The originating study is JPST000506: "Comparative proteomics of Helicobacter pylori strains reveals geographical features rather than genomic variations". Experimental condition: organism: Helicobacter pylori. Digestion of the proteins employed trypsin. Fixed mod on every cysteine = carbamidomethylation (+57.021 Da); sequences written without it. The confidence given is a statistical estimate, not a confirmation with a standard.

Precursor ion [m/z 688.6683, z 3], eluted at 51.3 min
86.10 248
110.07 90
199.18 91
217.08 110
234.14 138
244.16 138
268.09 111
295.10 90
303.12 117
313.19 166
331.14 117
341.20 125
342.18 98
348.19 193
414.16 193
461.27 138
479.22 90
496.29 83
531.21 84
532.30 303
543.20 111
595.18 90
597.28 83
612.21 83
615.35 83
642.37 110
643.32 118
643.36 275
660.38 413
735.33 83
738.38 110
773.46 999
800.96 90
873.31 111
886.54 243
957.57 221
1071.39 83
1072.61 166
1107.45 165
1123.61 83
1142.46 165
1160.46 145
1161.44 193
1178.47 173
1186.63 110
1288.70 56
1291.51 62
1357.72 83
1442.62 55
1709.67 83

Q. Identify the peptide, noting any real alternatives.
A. ESNTSEENTDAIIQAINSK (99%)

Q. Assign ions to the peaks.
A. 86.10 is immonium L/I, 217.08 is b2, 234.14 is y2, 303.12 is a3, 313.19 is int(IQA), 348.19 is y3, 414.16 is b4-H2O, 461.27 is y4, 532.30 is y5, 660.38 is y6, 773.46 is y7, 873.31 is b8-H2O, 886.54 is y8, 957.57 is y9, 1072.61 is y10, 1161.44 is b11-NH3, 1178.47 is b11, 1291.51 is b12

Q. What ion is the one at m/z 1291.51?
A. The ion b12 accounts for m/z 1291.51: the first 12 residues (ESNTSEENTDAI), charge 1+.

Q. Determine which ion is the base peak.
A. What appears at m/z 773.46 is y7, namely the last 7 residues (IQAINSK), charge 1+.

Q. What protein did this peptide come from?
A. Flagellar hook-associated protein 2 (fliD, A0AAE7TSF8, Helicobacter pylori), residues 351 to 369.

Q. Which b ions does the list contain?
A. b2, b11 and b12.